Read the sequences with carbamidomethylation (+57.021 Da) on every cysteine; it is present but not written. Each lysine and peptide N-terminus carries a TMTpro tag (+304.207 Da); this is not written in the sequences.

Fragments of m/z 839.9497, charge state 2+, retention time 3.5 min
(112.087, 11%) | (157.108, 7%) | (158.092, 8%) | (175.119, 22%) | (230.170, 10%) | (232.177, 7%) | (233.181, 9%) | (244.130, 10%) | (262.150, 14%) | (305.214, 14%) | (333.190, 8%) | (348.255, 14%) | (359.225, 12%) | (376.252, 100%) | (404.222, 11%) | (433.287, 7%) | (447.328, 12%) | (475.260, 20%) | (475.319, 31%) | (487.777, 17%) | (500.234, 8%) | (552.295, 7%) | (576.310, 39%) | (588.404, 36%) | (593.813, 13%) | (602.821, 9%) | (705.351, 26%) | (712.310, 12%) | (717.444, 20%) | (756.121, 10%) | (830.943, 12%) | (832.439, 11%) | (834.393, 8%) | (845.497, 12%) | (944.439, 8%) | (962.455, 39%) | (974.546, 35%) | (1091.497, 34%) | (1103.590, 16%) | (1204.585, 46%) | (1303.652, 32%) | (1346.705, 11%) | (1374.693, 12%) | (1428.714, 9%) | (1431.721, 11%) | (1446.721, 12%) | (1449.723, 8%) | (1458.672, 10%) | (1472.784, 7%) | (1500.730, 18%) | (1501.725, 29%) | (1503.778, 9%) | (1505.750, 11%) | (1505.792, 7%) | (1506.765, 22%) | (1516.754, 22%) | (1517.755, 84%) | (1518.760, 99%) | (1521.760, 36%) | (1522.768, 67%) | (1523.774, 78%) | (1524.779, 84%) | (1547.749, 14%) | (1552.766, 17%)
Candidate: AVLEQEETAAASR
P(correct): 99%
Competing matches: -
Elemental formula: C64[13C]7H120N18[15N]2O26
Monoisotopic mass: 1677.8858 Da
Error: -0.6 ppm
Backbone bonds with an ion: 12 of 12
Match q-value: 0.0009
Protein match: Band 4.1-like protein 3 (EPB41L3, Q9Y2J2)
Residues: 912-924
Organism: Homo sapiens
Observed mass: 1677.885 Da
Peak identities: y1 175.119; y2 262.150; y3 333.190; y4 404.222; y5 475.260; y6 576.310; y7 705.351; y8 834.393; y9 962.455; y10 1091.497; y11 1204.585; y12 1303.652; b1 376.252; b2 475.319; b3 588.404; b4 717.444; b5 845.497; b6 974.546; b7 1103.590; b10 1346.705; y1-H2O 157.108; y1-NH3 158.092; y9-H2O 944.439; a1 348.255; a2 447.328; precursor-H2O^2 830.943; int(TAA) 244.130; int(LEQE) 500.234; Imm-R-NH3 112.087; cleaved tag 305.214

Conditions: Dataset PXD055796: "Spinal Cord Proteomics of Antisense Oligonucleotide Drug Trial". Derived from Homo sapiens. Conditions of this sample: run type: fraction series; material: spinal cord tissue; extract: high-pH reversed-phase peptide fraction; fraction: 43. The enzyme used for digestion was trypsin. The instrument was Orbitrap Astral, and the fragmentation method was HCD.